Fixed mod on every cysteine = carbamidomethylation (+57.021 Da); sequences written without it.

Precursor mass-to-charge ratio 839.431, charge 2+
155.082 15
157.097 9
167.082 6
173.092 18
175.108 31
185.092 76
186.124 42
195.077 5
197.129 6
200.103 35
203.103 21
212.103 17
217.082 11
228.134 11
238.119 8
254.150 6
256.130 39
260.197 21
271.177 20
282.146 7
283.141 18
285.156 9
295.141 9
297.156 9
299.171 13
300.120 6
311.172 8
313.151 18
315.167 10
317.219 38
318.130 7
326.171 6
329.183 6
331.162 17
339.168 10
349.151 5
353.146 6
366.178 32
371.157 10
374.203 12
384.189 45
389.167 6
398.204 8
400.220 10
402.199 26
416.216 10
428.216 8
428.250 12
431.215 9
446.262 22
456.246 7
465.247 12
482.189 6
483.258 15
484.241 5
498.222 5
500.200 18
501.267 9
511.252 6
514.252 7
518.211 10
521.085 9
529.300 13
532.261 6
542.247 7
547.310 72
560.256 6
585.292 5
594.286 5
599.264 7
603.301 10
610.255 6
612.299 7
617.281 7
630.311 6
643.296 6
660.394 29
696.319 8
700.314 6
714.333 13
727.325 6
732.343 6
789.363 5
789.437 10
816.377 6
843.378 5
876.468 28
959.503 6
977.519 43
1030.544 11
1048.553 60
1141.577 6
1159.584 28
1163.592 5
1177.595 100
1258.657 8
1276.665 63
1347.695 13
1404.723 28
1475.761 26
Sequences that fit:
* TTAGAVEATSEITEGKL [confident, 99%]
Modified residues: none
Elemental formula: C70H120N18O29
Theoretical neutral mass: 1676.8469 Da
Explained intensity: 72%
Protein match: Nop domain-containing protein (nol-58, O45012)
Location: 52-68
Species: Caenorhabditis elegans
Neutral mass: 1676.847 Da
Order not shown by the fragments: K16-L17
Labelled peaks: y11 at 1177.595; b2-H2O at 185.092; y5 at 547.310; y12 at 1276.665; y10 at 1048.553; b5-H2O at 384.189; y9 at 977.519; GK internal at 186.124; b3-H2O at 256.130; y3 at 317.219; AGA internal at 200.103; a2 at 175.108; y6 at 660.394; y11-H2O at 1159.584; y8 at 876.468; y14 at 1404.723; y15 at 1475.761; b5 at 402.199; y4 at 446.262; b2 at 203.103; y2 at 260.197; b4-H2O at 313.151; TA internal at 173.092; b4 at 331.162; TA-H2O internal at 155.082; b6-H2O at 483.258; y5-H2O at 529.300; y13 at 1347.695; AGAV internal at 299.171; y4-H2O at 428.250; a5 at 374.203; GAV internal at 228.134; SE internal at 217.082; y10-H2O at 1030.544; y7 at 789.437; TEGK internal at 416.216; EGK internal at 315.167; EGK-H2O internal at 297.156; b6 at 501.267; TSEI internal at 431.215; y12-H2O at 1258.657; b7-H2O at 612.299; TSE internal at 318.130; y9-H2O at 959.503; EATS internal at 389.167; b7 at 630.311; TSE-H2O internal at 300.120

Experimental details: Organism(s): Caenorhabditis elegans. Digestion protease: chymotrypsin.